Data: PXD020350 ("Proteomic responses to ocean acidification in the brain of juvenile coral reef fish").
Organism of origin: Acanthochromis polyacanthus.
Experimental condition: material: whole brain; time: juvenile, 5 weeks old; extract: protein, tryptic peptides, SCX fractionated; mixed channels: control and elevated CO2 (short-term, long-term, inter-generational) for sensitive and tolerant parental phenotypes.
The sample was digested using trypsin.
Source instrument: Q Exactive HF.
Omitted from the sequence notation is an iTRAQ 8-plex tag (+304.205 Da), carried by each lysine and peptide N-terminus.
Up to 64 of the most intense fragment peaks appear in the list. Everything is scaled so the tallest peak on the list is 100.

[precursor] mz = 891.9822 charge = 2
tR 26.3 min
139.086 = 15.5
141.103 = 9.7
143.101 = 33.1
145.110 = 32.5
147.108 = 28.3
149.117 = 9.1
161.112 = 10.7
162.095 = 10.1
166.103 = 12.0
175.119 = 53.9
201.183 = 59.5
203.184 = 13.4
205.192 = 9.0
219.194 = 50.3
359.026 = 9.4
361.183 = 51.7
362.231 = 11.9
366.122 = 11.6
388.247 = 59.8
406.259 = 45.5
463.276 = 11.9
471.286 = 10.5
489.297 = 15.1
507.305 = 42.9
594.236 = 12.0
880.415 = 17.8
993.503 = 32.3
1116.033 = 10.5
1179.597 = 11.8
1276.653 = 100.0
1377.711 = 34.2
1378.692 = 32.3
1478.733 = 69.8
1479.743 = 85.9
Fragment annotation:
ion	m/z
y1 +R	175.12
y3 +GE	361.18
y8	880.42
y9 +I	993.50
y11 +SV	1179.60
y12 +P	1276.65
y13 +T	1377.71
b1 +T	406.26
b2 +T	507.31
b2-H2O	489.30
Candidate peptides: {"TTPSVIAFTAEGER": "99%"}
Mods: only the fixed ones | Intensity explained: 40% | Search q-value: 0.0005 | From protein: Stress-70 protein, mitochondrial-like (A0A3Q1FJP5)